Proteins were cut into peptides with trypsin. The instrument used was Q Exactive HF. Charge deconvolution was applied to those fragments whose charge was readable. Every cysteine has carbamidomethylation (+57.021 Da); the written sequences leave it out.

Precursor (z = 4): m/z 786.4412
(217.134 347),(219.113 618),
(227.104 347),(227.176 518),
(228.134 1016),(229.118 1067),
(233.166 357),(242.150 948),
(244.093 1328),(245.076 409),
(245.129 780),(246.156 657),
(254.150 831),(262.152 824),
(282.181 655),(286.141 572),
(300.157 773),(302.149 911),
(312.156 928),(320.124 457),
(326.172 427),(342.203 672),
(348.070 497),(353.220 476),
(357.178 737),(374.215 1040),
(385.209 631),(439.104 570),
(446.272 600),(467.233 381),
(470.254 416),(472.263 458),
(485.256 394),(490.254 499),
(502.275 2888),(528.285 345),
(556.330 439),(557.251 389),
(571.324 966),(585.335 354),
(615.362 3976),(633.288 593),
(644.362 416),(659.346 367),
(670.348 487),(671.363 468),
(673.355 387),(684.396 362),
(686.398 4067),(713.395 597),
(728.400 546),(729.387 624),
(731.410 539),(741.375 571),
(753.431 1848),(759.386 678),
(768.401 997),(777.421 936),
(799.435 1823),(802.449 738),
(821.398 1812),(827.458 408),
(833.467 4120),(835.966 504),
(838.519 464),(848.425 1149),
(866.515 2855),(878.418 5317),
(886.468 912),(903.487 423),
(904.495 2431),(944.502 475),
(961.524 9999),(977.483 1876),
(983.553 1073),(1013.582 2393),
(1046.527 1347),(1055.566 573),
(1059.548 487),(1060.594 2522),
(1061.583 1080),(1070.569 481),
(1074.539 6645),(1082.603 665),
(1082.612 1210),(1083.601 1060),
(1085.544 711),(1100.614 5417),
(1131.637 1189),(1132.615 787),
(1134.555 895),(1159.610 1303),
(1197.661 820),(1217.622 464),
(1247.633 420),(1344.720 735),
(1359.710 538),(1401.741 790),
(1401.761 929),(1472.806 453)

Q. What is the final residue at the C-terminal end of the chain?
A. Arginine, R.

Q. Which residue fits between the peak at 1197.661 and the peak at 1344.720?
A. The step is 147.059; phenylalanine (F) has residue mass 147.068 and matches it.

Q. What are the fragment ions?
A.
y2	246.156
y3	374.215
y4	502.275
y5	615.362
y6	686.398
y7	833.467
y8	904.495
y9	961.524
y10	1060.594
y11	1131.637
y14	1472.806
b7	753.431
b8	866.515
b9	1013.582
b10	1100.614
b11	1197.661
b12	1344.720
b13	1401.761
b16++	835.966
y4-NH3	485.256
y9-NH3	944.502
y13-H2O++	671.363
y14-NH3++	728.400
b10-H2O	1082.603
b10-NH3	1083.601
b15-H2O++	777.421
b16-NH3++	827.458
b21-H2O++	1082.612
a8	838.519
int PF-CO	217.134
int AF	219.113
int GLG	228.134
int LD	229.118
int LQ	242.150
int PF	245.129
int DLA	300.157
int PFG	302.149
int LDL	342.203
int GVLD	385.209
int PFGLGV	571.324

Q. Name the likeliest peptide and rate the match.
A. LTADRPVIFSPFGLGVLDLAVGAFALQQAR (confidence 99%)

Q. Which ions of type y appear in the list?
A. y2, y3, y4, y5, y6, y7, y8, y9, y10, y11 and y14.

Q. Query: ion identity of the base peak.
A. The identity of the m/z 961.524 peak is y9: the last 9 residues (GAFALQQAR), charge 1+.

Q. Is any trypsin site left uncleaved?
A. None present.

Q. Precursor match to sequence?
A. Theory gives m/z 786.4407; the error is then +0.6 ppm.